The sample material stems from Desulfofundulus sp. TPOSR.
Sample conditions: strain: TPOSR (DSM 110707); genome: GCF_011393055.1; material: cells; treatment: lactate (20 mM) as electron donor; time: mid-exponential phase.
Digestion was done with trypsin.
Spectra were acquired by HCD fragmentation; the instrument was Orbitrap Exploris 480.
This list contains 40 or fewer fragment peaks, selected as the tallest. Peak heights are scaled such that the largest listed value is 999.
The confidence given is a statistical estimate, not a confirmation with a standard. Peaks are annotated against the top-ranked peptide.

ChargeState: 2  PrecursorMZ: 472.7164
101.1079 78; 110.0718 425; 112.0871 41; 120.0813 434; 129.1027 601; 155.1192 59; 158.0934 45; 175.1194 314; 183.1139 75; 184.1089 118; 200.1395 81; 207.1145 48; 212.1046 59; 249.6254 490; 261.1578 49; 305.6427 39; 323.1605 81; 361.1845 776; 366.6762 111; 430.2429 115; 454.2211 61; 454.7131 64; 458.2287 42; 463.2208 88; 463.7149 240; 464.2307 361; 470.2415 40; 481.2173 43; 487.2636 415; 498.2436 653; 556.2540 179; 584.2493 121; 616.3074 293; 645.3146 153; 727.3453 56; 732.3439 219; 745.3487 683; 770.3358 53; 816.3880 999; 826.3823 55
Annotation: [(175.1194, "y1 +R"), (361.1845, "y3 +GE"), (498.2436, "y4 +H"), (249.6254, "y4^2+"), (645.3146, "y5 +F"), (323.1605, "y5^2+"), (732.3439, "y6 +S"), (366.6762, "y6^2+"), (584.2493, "b5"), (158.0934, "y1-NH3"), (481.2173, "y4-NH3"), (556.2540, "a5"), (463.7149, "precursor-H2O^2+"), (110.0718, "immonium H"), (112.0871, "immonium R-NH3"), (120.0813, "immonium F")]
Hits: {"[-17.0265]-QTSFHGER": 0.99}
Modifications: cyclisation to pyroglutamate on the N-terminus; Monoisotopic mass: 943.4148 Da; Precursor mass error: +3.7 ppm; Explained intensity: 49%; Protein match: Molybdopterin oxidoreductase Fe4S4 domain-containing protein (SAMN02745219_03253, A0A1M6LVR9)